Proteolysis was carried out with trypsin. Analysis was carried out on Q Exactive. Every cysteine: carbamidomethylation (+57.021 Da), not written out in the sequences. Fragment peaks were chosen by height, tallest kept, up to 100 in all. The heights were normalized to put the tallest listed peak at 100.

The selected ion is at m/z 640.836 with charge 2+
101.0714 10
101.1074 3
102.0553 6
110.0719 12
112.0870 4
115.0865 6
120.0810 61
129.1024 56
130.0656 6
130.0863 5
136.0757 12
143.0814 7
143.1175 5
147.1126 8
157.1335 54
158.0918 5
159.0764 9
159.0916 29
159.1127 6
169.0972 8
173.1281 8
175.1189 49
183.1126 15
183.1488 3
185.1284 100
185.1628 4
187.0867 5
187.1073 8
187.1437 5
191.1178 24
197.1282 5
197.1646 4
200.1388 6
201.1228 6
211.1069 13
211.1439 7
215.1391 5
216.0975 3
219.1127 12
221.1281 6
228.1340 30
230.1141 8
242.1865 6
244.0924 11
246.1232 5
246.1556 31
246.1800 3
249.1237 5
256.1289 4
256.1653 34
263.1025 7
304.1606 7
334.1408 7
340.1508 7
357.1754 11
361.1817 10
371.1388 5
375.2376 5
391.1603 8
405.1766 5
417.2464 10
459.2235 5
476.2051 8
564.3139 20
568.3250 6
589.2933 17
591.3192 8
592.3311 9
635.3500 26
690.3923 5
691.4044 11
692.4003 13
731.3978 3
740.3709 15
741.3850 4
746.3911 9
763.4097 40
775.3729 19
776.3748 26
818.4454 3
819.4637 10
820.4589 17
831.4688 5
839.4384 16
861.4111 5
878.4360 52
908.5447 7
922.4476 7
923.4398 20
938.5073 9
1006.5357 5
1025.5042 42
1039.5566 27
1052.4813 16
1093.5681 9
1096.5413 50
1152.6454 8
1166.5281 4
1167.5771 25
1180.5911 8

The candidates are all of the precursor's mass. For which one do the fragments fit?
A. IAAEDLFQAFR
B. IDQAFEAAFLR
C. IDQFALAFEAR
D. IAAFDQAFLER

Option: D; peptide: IAAFDQAFLER.

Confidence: 99%
Interpreted peaks: {"immonium Q": 101.0714, "immonium E": 102.0553, "immonium R-NH3": 112.0870, "int(AA-CO)": 115.0865, "immonium F": 120.0810, "int(AA)": 143.0814, "a2": 157.1335, "y1-NH3": 158.0918, "y1": 175.1189, "b2": 185.1284, "int(AF-CO)": 191.1178, "int(DQ-CO)": 216.0975, "int(AF)": 219.1127, "int(DQ)": 244.0924, "b3": 256.1653, "int(FD)": 263.1025, "y2": 304.1606, "int(AFD)": 334.1408, "int(FDQ)": 391.1603, "int(AAFD)": 405.1766, "y3": 417.2464, "y4": 564.3139, "y5": 635.3500, "y6": 763.4097, "y7-NH3": 861.4111, "y7": 878.4360, "y8": 1025.5042, "y9": 1096.5413, "y10": 1167.5771}
Probable second peptide in the scan: KLTVVGDFFVR (2+, m/z 640.87): b2 242.1865, y4 568.3250, y6 740.3709, y7 839.4384, y8 938.5073, y9 1039.5566, y10 1152.6454